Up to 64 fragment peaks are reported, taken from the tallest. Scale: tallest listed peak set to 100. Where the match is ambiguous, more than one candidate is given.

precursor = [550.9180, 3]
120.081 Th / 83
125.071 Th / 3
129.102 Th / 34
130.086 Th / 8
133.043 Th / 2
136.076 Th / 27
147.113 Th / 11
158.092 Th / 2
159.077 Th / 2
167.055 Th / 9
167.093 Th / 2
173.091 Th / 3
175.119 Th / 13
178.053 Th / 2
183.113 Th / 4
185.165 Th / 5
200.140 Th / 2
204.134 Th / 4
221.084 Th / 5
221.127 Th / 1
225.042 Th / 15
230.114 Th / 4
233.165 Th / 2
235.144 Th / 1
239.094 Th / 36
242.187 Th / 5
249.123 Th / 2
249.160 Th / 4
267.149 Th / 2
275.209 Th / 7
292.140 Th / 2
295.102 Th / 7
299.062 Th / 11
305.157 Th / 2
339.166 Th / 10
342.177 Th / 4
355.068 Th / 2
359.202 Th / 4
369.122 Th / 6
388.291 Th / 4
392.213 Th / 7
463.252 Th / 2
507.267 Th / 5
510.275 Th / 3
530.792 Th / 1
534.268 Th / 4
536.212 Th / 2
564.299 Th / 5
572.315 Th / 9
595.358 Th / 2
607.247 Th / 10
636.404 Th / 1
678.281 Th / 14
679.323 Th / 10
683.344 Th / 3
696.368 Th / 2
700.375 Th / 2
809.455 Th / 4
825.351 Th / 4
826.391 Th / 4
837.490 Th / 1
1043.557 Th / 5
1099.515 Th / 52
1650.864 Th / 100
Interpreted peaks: y1 147.113 | y2 204.134 | y4 392.213 | y5 463.252 | y6 564.299 | y7 679.323 | y8 826.391 | b2 292.140 | b4 536.212 | b5 607.247 | b6 678.281 | b7 825.351 | y1-H2O 129.102 | y1-NH3 130.086 | a1 167.093 | imm F 120.081
Putative peptide: H(+57.02)PDEAAFFDTASTGK (0.35) / (+57.02)-HPDEAAFFDTASTGK (0.35) / something else (0.30)

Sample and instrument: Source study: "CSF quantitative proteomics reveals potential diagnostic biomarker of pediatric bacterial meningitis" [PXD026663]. Taxon: Homo sapiens. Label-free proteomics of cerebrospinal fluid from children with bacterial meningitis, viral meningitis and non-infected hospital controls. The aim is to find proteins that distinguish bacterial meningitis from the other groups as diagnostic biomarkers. Experimental condition: material: cerebrospinal fluid. Digestion was done with trypsin. Instrument | Q Exactive. Fragment m/z values are singly charged equivalents where a charge could be assigned, and as recorded otherwise.